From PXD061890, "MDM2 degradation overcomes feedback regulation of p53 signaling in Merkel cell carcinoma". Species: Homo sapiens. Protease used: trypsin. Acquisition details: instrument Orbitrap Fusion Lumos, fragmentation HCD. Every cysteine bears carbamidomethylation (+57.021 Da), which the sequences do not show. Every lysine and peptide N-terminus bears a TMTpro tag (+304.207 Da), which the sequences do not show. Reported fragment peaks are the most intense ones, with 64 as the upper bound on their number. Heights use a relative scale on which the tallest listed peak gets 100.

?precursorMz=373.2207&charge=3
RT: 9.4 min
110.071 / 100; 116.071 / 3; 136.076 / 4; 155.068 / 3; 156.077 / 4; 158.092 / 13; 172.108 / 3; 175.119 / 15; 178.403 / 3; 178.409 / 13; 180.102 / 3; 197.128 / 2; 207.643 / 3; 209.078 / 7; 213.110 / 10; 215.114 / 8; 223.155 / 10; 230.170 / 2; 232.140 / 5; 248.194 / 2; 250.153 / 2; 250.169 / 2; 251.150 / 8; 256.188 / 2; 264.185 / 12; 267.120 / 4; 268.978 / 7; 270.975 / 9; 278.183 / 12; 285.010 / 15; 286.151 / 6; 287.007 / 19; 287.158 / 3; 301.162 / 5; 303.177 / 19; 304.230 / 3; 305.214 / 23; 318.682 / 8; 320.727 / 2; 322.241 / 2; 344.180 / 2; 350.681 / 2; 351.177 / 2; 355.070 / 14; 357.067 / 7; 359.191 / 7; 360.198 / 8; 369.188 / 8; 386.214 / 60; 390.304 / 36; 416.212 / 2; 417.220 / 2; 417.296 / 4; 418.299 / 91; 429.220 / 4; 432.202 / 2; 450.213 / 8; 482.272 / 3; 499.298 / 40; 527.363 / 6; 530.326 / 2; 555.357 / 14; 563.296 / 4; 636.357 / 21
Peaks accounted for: y1 +R at 175.119, y2 +G at 232.140, y3 +A at 303.177, y4 +M[Oxidation] at 450.213, y5 +L at 563.296, y6^2 +H at 350.681, b1 +I at 418.299, b2 +H at 555.357, b2^2 at 278.183, y1-NH3 at 158.092, y2-NH3 at 215.114, y3-NH3 at 286.151, y4-CH4SO at 386.214, y4-H2O at 432.202, y5-CH4SO at 499.298, y6-CH4SO at 636.357, y6-CH4SO^2 at 318.682, a1 at 390.304, a2 at 527.363, int HL-CO at 223.155, int HL at 251.150, H immonium at 110.071, cleaved tag at 305.214
Peptide: IHLM[Oxidation]AGR - 80%; alternatively LHIM[Oxidation]AGR - 20%
I/L variants: identical fragment masses.
Neutral mass: 1116.640 Da